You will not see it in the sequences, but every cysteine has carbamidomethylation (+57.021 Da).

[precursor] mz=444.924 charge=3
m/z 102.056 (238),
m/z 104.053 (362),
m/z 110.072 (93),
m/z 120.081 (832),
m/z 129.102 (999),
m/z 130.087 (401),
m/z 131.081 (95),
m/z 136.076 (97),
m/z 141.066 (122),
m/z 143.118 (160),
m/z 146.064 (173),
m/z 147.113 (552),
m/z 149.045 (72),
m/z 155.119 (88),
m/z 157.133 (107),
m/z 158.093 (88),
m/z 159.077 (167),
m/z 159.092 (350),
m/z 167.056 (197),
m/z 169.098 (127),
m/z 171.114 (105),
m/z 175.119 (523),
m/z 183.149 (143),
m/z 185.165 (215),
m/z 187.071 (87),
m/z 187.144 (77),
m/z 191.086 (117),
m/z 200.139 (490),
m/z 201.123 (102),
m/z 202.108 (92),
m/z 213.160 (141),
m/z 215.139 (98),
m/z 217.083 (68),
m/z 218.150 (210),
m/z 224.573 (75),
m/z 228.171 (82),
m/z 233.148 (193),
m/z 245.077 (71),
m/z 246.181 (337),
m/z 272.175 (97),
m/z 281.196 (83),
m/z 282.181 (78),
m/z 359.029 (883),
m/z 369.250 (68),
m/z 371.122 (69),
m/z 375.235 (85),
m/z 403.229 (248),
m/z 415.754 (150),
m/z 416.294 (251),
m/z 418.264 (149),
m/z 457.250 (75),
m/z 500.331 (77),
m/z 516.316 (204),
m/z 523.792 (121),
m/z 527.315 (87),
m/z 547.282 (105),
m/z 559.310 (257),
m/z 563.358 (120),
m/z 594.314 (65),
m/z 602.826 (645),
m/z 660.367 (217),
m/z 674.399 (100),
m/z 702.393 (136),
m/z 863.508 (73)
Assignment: AKVLDENFGIVK
ID confidence: 99%
Mods: none | Calculated mass: 1331.7449 Da | Backbone bonds with an ion: 5 of 11 | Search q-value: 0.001 | Source protein: Type I glyceraldehyde-3-phosphate dehydrogenase (gap, A0ABY6I3E6) | Residues: 162-173 | Species: Streptomyces peucetius | Observed mass: 1331.750 Da
Assignments:
m/z 102.056: Imm-E
m/z 120.081: Imm-F
m/z 129.102: y1-H2O
m/z 130.087: y1-NH3
m/z 147.113: y1
m/z 200.139: b2
m/z 228.171: y2-H2O
m/z 246.181: y2
m/z 281.196: b3-H2O
m/z 282.181: y5++
m/z 527.315: b5
m/z 563.358: y5
m/z 660.367: y6-NH3

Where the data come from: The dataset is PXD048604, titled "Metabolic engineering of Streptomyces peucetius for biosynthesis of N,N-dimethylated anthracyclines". Taxonomy: Streptomyces peucetius subsp. caesius. The protease used was trypsin. MS2 spectra: HCD, acquired on Q Exactive HF.